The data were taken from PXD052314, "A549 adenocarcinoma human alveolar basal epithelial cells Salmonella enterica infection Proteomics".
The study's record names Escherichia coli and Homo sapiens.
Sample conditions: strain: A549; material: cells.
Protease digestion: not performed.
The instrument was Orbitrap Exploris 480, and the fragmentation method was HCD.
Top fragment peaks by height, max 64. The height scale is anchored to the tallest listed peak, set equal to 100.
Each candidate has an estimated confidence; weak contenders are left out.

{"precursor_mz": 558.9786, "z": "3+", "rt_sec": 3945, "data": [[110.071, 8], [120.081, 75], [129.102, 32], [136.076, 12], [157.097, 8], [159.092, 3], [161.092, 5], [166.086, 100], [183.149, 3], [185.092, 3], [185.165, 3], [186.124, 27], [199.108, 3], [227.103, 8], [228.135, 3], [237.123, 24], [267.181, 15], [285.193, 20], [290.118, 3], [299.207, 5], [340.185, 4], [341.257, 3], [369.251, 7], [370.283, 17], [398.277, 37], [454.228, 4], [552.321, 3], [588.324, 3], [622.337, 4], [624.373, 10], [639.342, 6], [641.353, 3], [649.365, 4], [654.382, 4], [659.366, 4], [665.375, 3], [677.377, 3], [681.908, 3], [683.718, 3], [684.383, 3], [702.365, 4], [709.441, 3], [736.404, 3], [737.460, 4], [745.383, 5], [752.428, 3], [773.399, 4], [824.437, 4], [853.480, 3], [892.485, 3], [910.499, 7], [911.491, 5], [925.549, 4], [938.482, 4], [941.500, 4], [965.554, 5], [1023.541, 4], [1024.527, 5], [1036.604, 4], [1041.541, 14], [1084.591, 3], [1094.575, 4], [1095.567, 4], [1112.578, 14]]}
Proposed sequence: GKVIPELNGKLTGMAF
Confidence in the match: tentative
Next best: GKVLPELNGKLTGMAF [tentative]
Assigned peaks, assuming the first:
120.081,immonium F
166.086,y1
186.124,b2
199.108,internal PE-CO
227.103,internal PE
228.135,internal LN
237.123,y2
267.181,b3-H2O
285.193,b3
290.118,internal TGM
299.207,internal GKL
340.185,internal IPE
341.257,internal KVI
370.283,a4
398.277,b4
454.228,internal PELN
624.373,b6
639.342,y12++
654.382,b13++
736.404,y14-H2O++
737.460,b7
824.437,y8
938.482,y9
1036.604,b10